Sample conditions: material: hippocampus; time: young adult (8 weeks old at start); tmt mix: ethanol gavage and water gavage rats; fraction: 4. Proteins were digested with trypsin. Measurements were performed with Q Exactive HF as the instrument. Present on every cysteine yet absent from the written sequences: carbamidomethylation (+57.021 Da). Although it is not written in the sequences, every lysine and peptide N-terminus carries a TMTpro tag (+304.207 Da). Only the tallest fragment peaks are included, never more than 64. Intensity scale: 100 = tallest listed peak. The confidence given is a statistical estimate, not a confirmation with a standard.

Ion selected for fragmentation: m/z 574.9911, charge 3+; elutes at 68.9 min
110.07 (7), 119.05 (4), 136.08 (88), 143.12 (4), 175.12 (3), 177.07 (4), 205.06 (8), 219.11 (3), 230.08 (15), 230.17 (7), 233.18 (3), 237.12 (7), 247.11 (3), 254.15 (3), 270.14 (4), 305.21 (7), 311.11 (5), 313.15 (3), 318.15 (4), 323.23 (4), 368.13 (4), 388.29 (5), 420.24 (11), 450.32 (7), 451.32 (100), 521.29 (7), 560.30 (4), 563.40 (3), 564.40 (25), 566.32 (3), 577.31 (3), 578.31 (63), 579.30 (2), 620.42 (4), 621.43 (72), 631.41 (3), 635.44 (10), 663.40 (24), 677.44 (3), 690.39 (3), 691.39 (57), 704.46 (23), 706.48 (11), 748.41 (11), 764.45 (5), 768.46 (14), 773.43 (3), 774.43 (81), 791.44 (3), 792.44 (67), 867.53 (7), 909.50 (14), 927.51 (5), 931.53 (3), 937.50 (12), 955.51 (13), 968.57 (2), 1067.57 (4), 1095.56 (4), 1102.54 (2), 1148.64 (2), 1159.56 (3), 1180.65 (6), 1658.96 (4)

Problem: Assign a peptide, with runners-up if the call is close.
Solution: DTGITYM(+15.99)GIK
Match confidence: 99%
Alternative assignments: -

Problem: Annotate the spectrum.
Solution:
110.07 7 ?
119.05 4 ?
136.08 88 immonium Y
143.12 4 ?
175.12 3 ?
177.07 4 int M(+15.99)G-CO
205.06 8 int M(+15.99)G
219.11 3 ?
230.08 15 ?
230.17 7 ?
233.18 3 ?
237.12 7 ?
247.11 3 ?
254.15 3 ?
270.14 4 ?
305.21 7 whole tag
311.11 5 int YM(+15.99)
313.15 3 ?
318.15 4 int M(+15.99)GI
323.23 4 ?
368.13 4 int YM(+15.99)G
388.29 5 ?
420.24 11 b1
450.32 7 ?
451.32 100 y1
521.29 7 b2
560.30 4 b3-H2O
563.40 3 ?
564.40 25 y2
566.32 3 ?
577.31 3 ?
578.31 63 b3
579.30 2 ?
620.42 4 ?
621.43 72 y3
631.41 3 ?
635.44 10 ?
663.40 24 a4
677.44 3 ?
690.39 3 ?
691.39 57 b4
704.46 23 y4-CH4SO
706.48 11 ?
748.41 11 ?
764.45 5 a5
768.46 14 y4
773.43 3 ?
774.43 81 b5-H2O
791.44 3 ?
792.44 67 b5
867.53 7 y5-CH4SO
909.50 14 ?
927.51 5 a6
931.53 3 y5
937.50 12 b6-H2O
955.51 13 b6
968.57 2 y6-CH4SO
1067.57 4 ?
1095.56 4 b8-CH4SO
1102.54 2 b7
1148.64 2 ?
1159.56 3 b8
1180.65 6 ?
1658.96 4 ?

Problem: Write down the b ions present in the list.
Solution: b1, b2, b3, b4, b5, b6, b7 and b8.

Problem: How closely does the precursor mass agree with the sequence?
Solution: -0.3 ppm, based on a calculated m/z of 574.9912.